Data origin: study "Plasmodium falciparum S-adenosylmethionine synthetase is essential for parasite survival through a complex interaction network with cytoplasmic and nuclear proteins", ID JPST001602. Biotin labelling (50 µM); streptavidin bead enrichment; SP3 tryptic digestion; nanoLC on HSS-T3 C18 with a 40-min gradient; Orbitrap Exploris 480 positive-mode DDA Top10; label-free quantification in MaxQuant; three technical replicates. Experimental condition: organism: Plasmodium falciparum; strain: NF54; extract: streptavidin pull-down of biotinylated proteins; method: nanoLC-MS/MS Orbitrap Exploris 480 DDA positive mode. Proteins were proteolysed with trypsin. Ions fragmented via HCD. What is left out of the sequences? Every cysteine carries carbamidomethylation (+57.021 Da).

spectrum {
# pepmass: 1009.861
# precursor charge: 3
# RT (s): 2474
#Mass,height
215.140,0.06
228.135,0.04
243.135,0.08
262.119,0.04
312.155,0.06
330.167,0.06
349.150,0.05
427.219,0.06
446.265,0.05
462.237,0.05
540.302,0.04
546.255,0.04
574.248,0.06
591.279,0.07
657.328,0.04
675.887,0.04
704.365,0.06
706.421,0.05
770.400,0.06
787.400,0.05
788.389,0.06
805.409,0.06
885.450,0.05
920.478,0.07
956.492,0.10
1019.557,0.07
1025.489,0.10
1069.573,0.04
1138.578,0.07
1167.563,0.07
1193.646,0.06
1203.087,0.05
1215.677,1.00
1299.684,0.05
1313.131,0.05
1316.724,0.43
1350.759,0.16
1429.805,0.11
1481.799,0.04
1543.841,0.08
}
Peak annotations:
  228.135 b2
  920.478 y16²⁺
  1299.684 y11
Candidate: LNNDSVVIYVAPNDTLALQIYHEVNGR
Assignment confidence: 60%
Alternatives: something unlisted (prob. 40%)
Neutral mass: 3026.561 Da